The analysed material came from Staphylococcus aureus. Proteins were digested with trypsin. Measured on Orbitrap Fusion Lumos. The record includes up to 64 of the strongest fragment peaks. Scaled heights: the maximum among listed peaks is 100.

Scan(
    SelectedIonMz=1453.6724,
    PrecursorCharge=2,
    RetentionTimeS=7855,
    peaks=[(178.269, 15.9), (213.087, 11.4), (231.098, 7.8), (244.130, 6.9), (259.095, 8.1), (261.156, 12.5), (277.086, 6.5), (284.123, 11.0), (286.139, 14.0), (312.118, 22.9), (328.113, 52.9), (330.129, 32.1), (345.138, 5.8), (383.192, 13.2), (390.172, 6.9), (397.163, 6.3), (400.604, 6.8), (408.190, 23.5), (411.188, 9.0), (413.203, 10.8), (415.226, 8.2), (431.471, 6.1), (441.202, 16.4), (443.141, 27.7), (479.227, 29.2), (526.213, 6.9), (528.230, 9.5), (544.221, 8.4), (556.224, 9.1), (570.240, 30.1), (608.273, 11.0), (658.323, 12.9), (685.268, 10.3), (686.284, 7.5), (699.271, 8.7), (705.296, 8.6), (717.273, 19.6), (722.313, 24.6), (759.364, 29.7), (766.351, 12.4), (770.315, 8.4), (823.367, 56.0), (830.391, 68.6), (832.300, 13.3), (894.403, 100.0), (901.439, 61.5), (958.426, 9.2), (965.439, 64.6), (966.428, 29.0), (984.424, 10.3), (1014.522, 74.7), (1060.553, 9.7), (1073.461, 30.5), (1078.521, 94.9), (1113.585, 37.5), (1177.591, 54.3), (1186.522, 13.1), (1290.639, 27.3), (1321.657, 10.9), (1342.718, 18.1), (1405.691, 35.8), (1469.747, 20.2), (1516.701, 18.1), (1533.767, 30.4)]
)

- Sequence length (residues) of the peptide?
  Residues: 26.

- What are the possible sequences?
  EEAVDPDDIEM[+15.9949]LQDLVLAATNEAM[+15.9949]NK (0.99)

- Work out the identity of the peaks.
  y2: 261.156
y3: 408.190
y4: 479.227
y5: 608.273
y6: 722.313
y7: 823.367
y8: 894.403
y9: 965.439
y10: 1078.521
y11: 1177.591
y13: 1405.691
y14: 1533.767
b2: 259.095
b3: 330.129
b5: 544.221
b9: 984.424
y2-NH3: 244.130
y6-NH3: 705.296
y7-CH4SO: 759.364
y9-CH4SO: 901.439
y10-CH4SO: 1014.522
y11-CH4SO: 1113.585
b3-H2O: 312.118
b4-H2O: 411.188
b5-H2O: 526.213
a2: 231.098
int DP: 213.087
int EM[+15.9949]: 277.086
int AVD: 286.139
int DPD: 328.113
int AVDP: 383.192
int IEM[+15.9949]: 390.172
int PDDI: 441.202
int DPDD: 443.141
int PDDIE: 570.240
int PDDIEM[+15.9949]: 717.273

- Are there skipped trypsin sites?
  There are none.

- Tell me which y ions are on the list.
  y2, y3, y4, y5, y6, y7, y8, y9, y10, y11, y13 and y14.

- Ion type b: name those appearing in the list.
  b2, b3, b5 and b9.

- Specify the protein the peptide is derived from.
  Nucleoid-associated protein SAV0479 (SAV0479, P67262), residues 59 to 84.